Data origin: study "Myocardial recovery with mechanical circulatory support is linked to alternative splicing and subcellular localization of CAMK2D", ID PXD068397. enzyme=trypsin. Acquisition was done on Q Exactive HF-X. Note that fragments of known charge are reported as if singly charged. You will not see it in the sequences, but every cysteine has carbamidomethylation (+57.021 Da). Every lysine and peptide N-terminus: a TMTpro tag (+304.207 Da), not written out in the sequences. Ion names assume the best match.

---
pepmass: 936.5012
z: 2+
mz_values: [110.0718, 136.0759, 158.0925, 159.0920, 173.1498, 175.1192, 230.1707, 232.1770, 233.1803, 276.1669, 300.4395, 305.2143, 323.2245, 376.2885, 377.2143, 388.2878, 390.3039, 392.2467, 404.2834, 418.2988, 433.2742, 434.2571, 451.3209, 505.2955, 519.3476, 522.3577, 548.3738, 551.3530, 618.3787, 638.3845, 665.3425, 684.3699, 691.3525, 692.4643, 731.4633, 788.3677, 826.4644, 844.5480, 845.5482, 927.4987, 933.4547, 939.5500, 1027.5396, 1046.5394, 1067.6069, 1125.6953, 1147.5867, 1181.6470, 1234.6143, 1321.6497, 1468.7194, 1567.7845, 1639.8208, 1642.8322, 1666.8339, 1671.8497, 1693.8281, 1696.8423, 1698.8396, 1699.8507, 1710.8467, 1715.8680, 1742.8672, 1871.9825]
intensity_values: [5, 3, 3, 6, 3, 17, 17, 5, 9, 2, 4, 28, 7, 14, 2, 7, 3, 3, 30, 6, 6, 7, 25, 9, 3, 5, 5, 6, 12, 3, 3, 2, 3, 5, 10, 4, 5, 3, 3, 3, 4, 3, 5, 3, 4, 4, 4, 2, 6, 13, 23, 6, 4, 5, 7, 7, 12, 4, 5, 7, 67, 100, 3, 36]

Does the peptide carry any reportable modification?
No modification to report.

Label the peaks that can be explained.
175.1192 (y1 +R) | 276.1669 (y2 +T) | 377.2143 (y3 +T) | 691.3525 (y5 +WQ) | 933.4547 (y7 +QN) | 1046.5394 (y8 +L) | 1147.5867 (y9 +T) | 1234.6143 (y10 +S) | 1321.6497 (y11 +S) | 1468.7194 (y12 +F) | 404.2834 (b1 +V) | 551.3530 (b2 +F) | 638.3845 (b3 +S) | 826.4644 (b5 +ST) | 939.5500 (b6 +L) | 1067.6069 (b7 +Q) | 1181.6470 (b8 +N) | 158.0925 (y1-NH3) | 788.3677 (y6-NH3) | 376.2885 (a1) | 927.4987 (p-H2O 2+) | 159.0920 (Imm-W) | 305.2143 (cleaved tag)

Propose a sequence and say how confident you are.
  VFSSTLQNWQTTR, high

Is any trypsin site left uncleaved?
None were missed.